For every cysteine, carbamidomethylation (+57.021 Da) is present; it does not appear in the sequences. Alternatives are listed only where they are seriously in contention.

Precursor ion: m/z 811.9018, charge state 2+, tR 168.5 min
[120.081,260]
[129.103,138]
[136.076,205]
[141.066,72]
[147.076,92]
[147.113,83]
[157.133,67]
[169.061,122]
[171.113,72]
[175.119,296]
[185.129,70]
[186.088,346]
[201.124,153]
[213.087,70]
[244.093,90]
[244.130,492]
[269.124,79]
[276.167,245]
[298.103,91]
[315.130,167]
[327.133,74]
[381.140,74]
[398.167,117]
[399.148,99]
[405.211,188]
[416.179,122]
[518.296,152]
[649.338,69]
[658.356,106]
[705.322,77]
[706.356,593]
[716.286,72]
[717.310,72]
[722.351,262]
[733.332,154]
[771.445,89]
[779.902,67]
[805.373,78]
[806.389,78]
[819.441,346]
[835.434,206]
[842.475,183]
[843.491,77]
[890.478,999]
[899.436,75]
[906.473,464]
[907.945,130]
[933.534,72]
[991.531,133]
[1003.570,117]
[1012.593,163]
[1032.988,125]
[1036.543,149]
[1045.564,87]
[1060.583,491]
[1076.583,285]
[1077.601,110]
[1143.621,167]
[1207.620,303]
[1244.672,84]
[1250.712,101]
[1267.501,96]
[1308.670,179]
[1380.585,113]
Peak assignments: IA-CO internal at 157.133 | b2-NH3 at 169.061 | GI internal at 171.113 | y1 at 175.119 | IA internal at 185.129 | b2 at 186.088 | NE internal at 244.093 | y2 at 276.167 | b3-NH3 at 298.103 | b3 at 315.130 | b4-H2O at 398.167 | b4-NH3 at 399.148 | y3 at 405.211 | b4 at 416.179 | y4 at 518.296 | y5 at 649.338 | y6 at 706.356 | prec-CH4SO 2+ at 779.902 | y7 at 819.441 | y8 at 890.478 | b9-H2O at 899.436 | y9 at 1003.570 | y10 at 1060.583 | y11-CH4SO at 1143.621 | y11 at 1207.620 | y12-CH4SO at 1244.672 | y12 at 1308.670
Ranking:
#1 ANETM[Oxidation]GIALGMIETR | 0.99
Elemental formula: C66H115N19O24S2 | Precursor mass error: +5.3 ppm | Explained intensity: 52% | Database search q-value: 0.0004 | Order not fixed by the main ion series: A1-N2

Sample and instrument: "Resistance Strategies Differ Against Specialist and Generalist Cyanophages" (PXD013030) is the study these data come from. Enzyme used for proteolysis: trypsin. Mass spectrometer Q Exactive, fragmentation HCD.